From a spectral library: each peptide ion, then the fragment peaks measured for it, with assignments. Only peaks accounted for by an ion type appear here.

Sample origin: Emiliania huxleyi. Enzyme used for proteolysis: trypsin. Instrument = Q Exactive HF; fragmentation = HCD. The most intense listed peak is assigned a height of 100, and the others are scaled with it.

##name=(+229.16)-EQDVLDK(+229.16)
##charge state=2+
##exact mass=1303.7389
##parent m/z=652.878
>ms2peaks
230.170 100 "cleaved tag" / 331.218 8 "a_1" / 359.213 14 "b_1" / 359.249 1 "y_1-NH3" / 376.276 37 "y_1" / 487.271 3 "b_2" /
491.303 3 "y_2" / 602.299 17 "b_3" / 604.388 3 "y_3" / 701.367 4 "b_4" / 703.455 3 "y_4" / 814.452 1 "b_5" /
928.532 2 "y_6-H2O" / 929.478 5 "b_6"
Match confidence: 0.99

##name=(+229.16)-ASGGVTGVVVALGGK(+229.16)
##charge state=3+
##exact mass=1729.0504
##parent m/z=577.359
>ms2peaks
141.066 4 "int TG-H2O" / 157.134 6 "int AL-CO" / 159.077 4 "int TG" / 171.113 6 "int VA" / 171.149 9 "int VV-CO" / 185.129 4 "int AL" /
199.144 10 "int VV" / 201.124 4 "int VT" / 230.170 98 "cleaved tag" / 273.212 6 "a_1" / 301.208 10 "b_1" / 357.211 7 "int VTGV" /
376.276 44 "y_1" / 433.298 51 "y_2" / 490.319 100 "y_3" / 502.283 15 "b_4" / 573.357 4 "a_5" / 601.351 15 "b_5" /
603.403 21 "y_4" / 674.439 9 "y_5" / 702.399 9 "b_6" / 741.409 4 "b_7-H2O" / 759.420 56 "b_7" / 830.492 5 "a_8" /
858.489 40 "b_8" / 957.557 11 "b_9"
Match confidence: 0.99

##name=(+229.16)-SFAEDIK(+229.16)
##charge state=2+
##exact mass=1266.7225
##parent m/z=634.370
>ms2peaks
120.081 6 "immonium F" / 230.170 100 "cleaved tag" / 289.208 9 "a_1" / 316.114 2 "int AED" / 317.202 20 "b_1" / 359.249 2 "y_1-NH3" /
376.276 32 "y_1" / 436.276 8 "a_2" / 446.260 2 "b_2-H2O" / 464.271 9 "b_2" / 489.360 35 "y_2" / 507.314 3 "a_3" /
535.308 8 "b_3" / 604.387 6 "y_3" / 636.355 2 "a_4" / 664.351 5 "b_4" / 733.428 2 "y_4" / 779.378 20 "b_5" /
804.466 2 "y_5" / 892.461 2 "b_6" / 951.534 3 "y_6"
Match confidence: 0.99